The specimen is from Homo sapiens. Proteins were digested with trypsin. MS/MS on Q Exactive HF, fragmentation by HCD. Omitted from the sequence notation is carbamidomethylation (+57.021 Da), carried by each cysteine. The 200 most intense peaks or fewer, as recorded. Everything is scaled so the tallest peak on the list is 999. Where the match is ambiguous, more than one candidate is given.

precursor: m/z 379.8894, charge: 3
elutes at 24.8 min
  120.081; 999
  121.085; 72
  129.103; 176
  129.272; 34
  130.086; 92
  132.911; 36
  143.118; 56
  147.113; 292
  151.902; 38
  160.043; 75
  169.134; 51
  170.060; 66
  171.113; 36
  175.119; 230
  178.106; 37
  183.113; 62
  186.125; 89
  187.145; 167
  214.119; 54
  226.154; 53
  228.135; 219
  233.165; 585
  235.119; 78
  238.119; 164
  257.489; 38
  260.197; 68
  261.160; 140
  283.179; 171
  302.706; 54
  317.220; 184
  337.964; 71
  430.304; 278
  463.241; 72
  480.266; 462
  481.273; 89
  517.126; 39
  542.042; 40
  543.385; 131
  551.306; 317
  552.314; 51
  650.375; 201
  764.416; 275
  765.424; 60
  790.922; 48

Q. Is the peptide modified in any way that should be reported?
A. None.

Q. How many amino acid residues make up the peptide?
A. It contains 10 residues.

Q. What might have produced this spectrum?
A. LFINVAPHAR 0.99

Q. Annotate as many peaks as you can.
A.
  120.081 F immonium
  121.085 F immonium M+1
  143.118 internal VA-CO
  171.113 internal VA
  175.119 y1
  186.125 internal NV-CO
  214.119 internal NV
  228.135 internal IN
  233.165 a2
  235.119 internal PH
  261.160 b2
  463.241 y4-NH3
  480.266 y4
  481.273 y4 M+1
  551.306 y5
  552.314 y5 M+1
  650.375 y6
  764.416 y7
  765.424 y7 M+1

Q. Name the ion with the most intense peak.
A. What appears at m/z 120.081 is F immonium, namely the immonium ion of phenylalanine.

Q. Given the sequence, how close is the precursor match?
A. The m/z should be 379.8891 in theory, so the error is +0.8 ppm.

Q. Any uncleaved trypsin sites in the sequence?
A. No.

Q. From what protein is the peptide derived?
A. A disintegrin and metalloproteinase with thrombospondin motifs 13 (ADAMTS13, Q76LX8), residues 1327 to 1336.